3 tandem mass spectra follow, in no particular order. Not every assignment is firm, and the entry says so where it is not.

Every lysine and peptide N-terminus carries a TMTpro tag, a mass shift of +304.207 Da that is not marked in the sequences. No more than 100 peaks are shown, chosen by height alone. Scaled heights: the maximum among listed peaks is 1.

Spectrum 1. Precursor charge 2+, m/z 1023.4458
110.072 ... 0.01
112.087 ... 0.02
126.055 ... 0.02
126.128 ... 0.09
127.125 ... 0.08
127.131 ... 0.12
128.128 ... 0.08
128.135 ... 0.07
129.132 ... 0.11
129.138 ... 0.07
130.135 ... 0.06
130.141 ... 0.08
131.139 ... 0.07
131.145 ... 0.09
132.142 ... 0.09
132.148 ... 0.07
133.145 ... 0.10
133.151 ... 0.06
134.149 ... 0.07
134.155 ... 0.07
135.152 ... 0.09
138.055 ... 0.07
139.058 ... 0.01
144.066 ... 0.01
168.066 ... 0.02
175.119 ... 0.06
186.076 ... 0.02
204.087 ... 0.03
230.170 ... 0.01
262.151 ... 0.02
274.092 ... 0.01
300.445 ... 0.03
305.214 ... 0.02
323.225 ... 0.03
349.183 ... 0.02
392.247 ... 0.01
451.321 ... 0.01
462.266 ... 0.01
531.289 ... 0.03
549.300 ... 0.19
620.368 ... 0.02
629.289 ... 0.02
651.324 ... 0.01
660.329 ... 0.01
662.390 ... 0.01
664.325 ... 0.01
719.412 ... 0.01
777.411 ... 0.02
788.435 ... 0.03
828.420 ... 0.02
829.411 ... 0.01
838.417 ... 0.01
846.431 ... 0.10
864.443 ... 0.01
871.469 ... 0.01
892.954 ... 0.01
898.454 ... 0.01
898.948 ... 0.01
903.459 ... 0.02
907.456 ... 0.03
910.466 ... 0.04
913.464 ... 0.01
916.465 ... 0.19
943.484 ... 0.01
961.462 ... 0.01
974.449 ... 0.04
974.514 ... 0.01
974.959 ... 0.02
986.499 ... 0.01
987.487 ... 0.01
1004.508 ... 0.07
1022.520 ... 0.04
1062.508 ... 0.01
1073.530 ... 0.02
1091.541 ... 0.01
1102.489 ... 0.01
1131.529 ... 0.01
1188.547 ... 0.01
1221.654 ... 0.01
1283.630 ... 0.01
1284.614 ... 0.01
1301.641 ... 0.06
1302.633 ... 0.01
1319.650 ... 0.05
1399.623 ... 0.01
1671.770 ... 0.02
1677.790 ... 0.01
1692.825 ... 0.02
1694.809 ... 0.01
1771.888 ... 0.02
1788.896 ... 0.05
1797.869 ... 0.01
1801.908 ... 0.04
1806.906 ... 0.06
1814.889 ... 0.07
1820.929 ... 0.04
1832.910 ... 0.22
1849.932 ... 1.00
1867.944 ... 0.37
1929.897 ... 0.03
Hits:
1) S[Phospho]NRGSTDS[Phospho]LDSLSSR (0.65)
2) SNRGS[Phospho]TDS[Phospho]LDSLSSR (0.25)
3) SNRGST[Phospho]DS[Phospho]LDSLSSR (0.05)
The fragments leave the site open.
From protein: Neurabin-1 (PPP1R9A, Q9ULJ8)
Fragment annotation (top candidate): y1 = 175.119; y2 = 262.151; y3 = 349.183; y4 = 462.266; y5 = 549.300; y6 = 664.325; y7 = 777.411; b7 = 1102.489; y5-H2O = 531.289; y8-H3PO4 = 846.431; y9-H3PO4 = 961.462; y10-H3PO4 = 1062.508; b5-H3PO4 = 788.435; b7-H3PO4 = 1004.508; b10-H3PO4 = 1399.623; imm(R-NH3) = 112.087; intact tag = 305.214; tag reporter = 126.128; tag reporter = 127.125; tag reporter = 127.131; tag reporter = 128.128; tag reporter = 128.135; tag reporter = 129.132; tag reporter = 129.138; tag reporter = 130.135; tag reporter = 130.141; tag reporter = 131.139; tag reporter = 131.145; tag reporter = 132.142; tag reporter = 132.148; tag reporter = 133.145; tag reporter = 133.151; tag reporter = 134.149; tag reporter = 134.155; tag reporter = 135.152

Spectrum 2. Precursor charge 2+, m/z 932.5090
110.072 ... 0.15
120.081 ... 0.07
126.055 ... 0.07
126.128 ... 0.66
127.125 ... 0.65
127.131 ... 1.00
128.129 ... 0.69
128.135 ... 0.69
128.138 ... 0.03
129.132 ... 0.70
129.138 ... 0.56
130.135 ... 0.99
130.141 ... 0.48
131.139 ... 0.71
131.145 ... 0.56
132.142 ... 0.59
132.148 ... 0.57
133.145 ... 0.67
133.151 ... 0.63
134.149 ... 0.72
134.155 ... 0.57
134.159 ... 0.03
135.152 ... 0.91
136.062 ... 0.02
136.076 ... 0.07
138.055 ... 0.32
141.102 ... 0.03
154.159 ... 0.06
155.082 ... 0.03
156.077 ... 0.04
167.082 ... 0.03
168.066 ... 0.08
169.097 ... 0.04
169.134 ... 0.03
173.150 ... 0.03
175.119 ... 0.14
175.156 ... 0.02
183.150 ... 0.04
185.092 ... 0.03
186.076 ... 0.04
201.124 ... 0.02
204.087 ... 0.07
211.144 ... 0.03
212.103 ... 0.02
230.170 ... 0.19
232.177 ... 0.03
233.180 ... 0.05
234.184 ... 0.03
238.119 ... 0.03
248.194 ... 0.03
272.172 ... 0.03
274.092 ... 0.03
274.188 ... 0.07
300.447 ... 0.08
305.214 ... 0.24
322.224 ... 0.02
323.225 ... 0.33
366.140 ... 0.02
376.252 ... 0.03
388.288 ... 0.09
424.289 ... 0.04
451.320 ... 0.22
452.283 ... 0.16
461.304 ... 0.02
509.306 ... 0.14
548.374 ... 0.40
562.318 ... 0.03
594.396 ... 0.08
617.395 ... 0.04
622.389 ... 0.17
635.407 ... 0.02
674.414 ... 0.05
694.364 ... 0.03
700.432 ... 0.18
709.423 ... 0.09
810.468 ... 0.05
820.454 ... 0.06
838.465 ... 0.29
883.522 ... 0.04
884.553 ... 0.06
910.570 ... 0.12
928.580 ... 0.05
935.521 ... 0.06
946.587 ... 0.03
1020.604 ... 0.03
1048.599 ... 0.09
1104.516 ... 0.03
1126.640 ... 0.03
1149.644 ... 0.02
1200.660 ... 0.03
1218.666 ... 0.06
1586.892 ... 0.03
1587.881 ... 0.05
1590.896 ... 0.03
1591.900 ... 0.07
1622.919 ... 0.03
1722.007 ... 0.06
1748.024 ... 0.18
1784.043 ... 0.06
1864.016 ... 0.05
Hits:
1) FGISEPLTS[Phospho]PK (0.85)
2) FGISEPLT[Phospho]SPK (0.10)
The fragments leave the site open.
PTMs: phosphorylation on S9; Calculated monoisotopic mass: 1863.0040 Da; Explained intensity: 80%; Backbone bonds with an ion: 10 of 10; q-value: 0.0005; From protein: Titin (TTN, Q8WZ42)
Fragment annotation (top candidate): y1 = 451.320; y2 = 548.374; b1 = 452.283; b2 = 509.306; b3 = 622.389; b4 = 709.423; b5 = 838.465; b6 = 935.521; b7 = 1048.599; b8 = 1149.644; y3-H3PO4 = 617.395; y6-H3PO4 = 928.580; b5-H2O = 820.454; b9-H3PO4 = 1218.666; a1 = 424.289; a3 = 594.396; a5 = 810.468; a7 = 1020.604; parent-H3PO4(2+) = 883.522; parent = 1864.016; imm(F) = 120.081; intact tag = 305.214; tag reporter = 126.128; tag reporter = 127.125; tag reporter = 127.131; tag reporter = 128.129; tag reporter = 128.135; tag reporter = 128.138; tag reporter = 129.132; tag reporter = 129.138; tag reporter = 130.135; tag reporter = 130.141; tag reporter = 131.139; tag reporter = 131.145; tag reporter = 132.142; tag reporter = 132.148; tag reporter = 133.145; tag reporter = 133.151; tag reporter = 134.149; tag reporter = 134.155; tag reporter = 134.159; tag reporter = 135.152

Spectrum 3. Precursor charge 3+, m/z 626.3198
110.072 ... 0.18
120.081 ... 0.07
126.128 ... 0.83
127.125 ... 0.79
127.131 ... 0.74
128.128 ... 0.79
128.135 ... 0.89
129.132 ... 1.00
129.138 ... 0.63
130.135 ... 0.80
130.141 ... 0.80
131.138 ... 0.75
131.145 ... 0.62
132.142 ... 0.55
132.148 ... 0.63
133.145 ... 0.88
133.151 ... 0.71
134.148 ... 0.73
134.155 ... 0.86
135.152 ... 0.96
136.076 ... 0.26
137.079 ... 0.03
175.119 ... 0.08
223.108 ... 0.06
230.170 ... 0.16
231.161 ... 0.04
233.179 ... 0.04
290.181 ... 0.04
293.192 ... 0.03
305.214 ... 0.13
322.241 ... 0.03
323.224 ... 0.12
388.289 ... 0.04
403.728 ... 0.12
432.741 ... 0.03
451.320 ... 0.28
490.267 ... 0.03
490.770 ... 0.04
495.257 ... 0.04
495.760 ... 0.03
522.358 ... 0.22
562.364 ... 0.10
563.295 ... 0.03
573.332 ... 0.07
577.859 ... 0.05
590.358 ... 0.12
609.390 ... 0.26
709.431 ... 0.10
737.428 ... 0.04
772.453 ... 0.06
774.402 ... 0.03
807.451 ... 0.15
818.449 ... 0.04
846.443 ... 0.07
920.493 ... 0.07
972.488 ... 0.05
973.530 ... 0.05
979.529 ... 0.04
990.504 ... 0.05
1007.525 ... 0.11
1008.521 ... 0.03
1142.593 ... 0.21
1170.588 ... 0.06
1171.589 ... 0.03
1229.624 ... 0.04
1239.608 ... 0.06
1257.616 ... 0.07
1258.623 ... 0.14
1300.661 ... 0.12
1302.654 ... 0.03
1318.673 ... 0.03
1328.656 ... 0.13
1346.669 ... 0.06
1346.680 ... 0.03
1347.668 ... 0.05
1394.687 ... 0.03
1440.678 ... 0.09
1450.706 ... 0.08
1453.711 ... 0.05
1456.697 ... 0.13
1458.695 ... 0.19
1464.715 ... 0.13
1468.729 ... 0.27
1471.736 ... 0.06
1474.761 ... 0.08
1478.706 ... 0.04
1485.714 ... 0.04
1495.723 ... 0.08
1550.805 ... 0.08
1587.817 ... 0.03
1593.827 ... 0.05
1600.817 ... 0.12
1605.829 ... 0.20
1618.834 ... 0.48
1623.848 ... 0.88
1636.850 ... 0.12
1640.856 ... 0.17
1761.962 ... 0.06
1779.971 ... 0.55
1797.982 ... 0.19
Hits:
1) REFS[Phospho]GGSYSAK (0.99)
PTMs: phosphorylation on S4; Calculated monoisotopic mass: 1875.9377 Da; Explained intensity: 72%; Backbone bonds with an ion: 8 of 10; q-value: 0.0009; From protein: Serine/threonine-protein kinase MRCK alpha (CDC42BPA, Q5VT25)
Fragment annotation: y1 = 451.320; y2 = 522.358; y3 = 609.390; y4 = 772.453; y7 = 973.530; b1(2+) = 231.161; b2 = 590.358; b3 = 737.428; y10-H3PO4 = 1318.673; b2-NH3 = 573.332; b4-H3PO4(2+) = 403.728; b6-H3PO4 = 920.493; b7-H3PO4 = 1007.525; b8-H3PO4 = 1170.588; b9-H3PO4 = 1257.616; b10-H3PO4 = 1328.656; a2 = 562.364; a3 = 709.431; imm(F) = 120.081; imm(Y) = 136.076; intact tag = 305.214; tag reporter = 126.128; tag reporter = 127.125; tag reporter = 127.131; tag reporter = 128.128; tag reporter = 128.135; tag reporter = 129.132; tag reporter = 129.138; tag reporter = 130.135; tag reporter = 130.141; tag reporter = 131.138; tag reporter = 131.145; tag reporter = 132.142; tag reporter = 132.148; tag reporter = 133.145; tag reporter = 133.151; tag reporter = 134.148; tag reporter = 134.155; tag reporter = 135.152; imm(Y)+i = 137.079; b7-H3PO4+i = 1008.521; b8-H3PO4+i = 1171.589

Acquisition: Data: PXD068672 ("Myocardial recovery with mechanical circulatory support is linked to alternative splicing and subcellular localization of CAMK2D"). Sample: Homo sapiens. The study looks for molecular signatures of myocardial recovery after left ventricular assist device (LVAD) support in heart failure. Paired pre- and post-LVAD left ventricular samples from responders and non-responders, plus non-failing control hearts, were profiled by TMTpro quantitative proteomics and phosphoproteomics. Proteins were proteolysed with trypsin. Instrument = Q Exactive HF-X. Fragment m/z values are singly charged equivalents where a charge could be assigned, and as recorded otherwise.